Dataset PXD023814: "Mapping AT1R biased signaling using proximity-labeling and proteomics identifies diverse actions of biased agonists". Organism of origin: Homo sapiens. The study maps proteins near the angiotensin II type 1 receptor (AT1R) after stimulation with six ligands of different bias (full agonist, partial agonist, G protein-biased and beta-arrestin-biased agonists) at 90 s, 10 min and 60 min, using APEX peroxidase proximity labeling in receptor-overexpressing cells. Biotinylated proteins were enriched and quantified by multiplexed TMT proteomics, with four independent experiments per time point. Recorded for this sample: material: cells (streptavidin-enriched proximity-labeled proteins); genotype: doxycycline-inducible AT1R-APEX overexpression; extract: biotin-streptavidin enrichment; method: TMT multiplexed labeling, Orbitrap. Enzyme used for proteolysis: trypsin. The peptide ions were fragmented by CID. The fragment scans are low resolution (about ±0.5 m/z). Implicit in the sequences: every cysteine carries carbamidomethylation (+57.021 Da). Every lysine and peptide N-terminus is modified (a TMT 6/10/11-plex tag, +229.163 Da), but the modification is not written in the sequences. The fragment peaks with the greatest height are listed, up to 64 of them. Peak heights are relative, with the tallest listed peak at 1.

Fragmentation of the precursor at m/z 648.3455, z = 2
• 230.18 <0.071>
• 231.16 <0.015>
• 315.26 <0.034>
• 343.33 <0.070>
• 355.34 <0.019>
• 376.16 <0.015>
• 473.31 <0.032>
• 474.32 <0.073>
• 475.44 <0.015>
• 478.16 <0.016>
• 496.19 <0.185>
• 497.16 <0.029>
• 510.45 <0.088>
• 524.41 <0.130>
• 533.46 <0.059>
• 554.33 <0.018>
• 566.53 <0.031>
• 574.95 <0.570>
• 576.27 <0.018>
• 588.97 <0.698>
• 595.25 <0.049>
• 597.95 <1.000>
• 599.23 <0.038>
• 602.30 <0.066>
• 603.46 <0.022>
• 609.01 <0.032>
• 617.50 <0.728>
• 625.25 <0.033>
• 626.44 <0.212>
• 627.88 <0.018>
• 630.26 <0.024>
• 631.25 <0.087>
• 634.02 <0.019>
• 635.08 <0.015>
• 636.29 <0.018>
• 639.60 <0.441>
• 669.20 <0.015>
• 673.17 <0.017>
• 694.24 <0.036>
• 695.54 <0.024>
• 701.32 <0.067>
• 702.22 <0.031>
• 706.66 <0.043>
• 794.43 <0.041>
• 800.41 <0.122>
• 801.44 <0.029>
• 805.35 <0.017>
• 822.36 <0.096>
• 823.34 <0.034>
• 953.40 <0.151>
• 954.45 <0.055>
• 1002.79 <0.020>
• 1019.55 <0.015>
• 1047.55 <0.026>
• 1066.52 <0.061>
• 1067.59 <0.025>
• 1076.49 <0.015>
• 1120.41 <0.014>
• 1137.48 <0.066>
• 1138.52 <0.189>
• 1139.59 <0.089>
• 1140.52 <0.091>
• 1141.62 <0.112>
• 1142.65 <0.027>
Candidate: LMQVVPQET with a sodium ion in place of a proton (+21.982 Da) (unlocalised) (90%)
Peak identities: a1 315.26 | b1 343.33 | b2 474.32 | b2 iso1 475.44 | y4-H2O 478.16 | y4 496.19 | y4 iso1 497.16 | y5 595.25 | b3 602.30 | b3 iso1 603.46 | prec-H2O 2+ 639.60 | y6 694.24 | b4 701.32 | b4 iso1 702.22 | b5 800.41 | b5 iso1 801.44 | y7 822.36 | y7 iso1 823.34 | y8 953.40 | y8 iso1 954.45